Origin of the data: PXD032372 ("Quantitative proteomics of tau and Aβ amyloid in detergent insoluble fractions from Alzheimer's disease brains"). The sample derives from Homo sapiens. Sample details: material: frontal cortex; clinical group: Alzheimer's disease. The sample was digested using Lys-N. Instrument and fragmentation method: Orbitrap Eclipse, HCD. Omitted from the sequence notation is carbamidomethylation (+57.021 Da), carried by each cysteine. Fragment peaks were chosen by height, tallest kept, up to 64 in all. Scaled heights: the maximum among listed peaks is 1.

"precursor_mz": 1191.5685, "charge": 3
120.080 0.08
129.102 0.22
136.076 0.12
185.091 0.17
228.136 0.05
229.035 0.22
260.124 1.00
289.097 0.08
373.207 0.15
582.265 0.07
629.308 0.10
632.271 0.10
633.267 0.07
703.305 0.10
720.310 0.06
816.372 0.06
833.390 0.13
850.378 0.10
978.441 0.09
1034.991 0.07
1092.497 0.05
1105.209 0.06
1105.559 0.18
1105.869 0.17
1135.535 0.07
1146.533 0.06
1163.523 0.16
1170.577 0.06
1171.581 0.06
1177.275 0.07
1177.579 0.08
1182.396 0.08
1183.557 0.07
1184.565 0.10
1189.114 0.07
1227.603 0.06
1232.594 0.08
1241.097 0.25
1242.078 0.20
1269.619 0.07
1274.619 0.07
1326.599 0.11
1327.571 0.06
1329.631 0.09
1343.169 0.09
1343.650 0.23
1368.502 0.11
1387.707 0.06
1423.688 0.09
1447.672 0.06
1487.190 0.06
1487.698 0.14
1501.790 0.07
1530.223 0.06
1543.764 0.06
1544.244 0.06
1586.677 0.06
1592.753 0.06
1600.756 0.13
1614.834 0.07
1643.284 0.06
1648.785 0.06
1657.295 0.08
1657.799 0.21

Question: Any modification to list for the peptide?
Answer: No, nothing to report.

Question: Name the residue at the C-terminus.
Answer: G = glycine.

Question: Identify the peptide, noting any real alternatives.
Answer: KEMQDAFQNAYMELGGLGERVLGFCQLNLPSG
Reliability: 0.99

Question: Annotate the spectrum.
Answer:
| m/z | ion |
|---|---|
| 120.080 | Imm-F |
| 136.076 | Imm-Y |
| 185.091 | PS internal |
| 228.136 | LN internal |
| 260.124 | y3 |
| 289.097 | CQ internal |
| 373.207 | y4 |
| 582.265 | b10++ |
| 632.271 | b5 |
| 703.305 | b6 |
| 720.310 | b12-H2O++ |
| 850.378 | b7 |
| 978.441 | b8 |
| 1092.497 | b9 |
| 1105.869 | y30+++ |
| 1163.523 | b10 |
| 1184.565 | b21++ |
| 1232.594 | b22-NH3++ |
| 1241.097 | b22++ |
| 1269.619 | b23++ |
| 1326.599 | b11 |
| 1343.169 | b24++ |
| 1487.190 | b26++ |
| 1487.698 | b26++ isotope |
| 1586.677 | b13 |
| 1592.753 | y29++ |
| 1600.756 | b28++ |
| 1648.785 | b29-NH3++ |
| 1657.295 | b29++ |
| 1657.799 | b29++ isotope |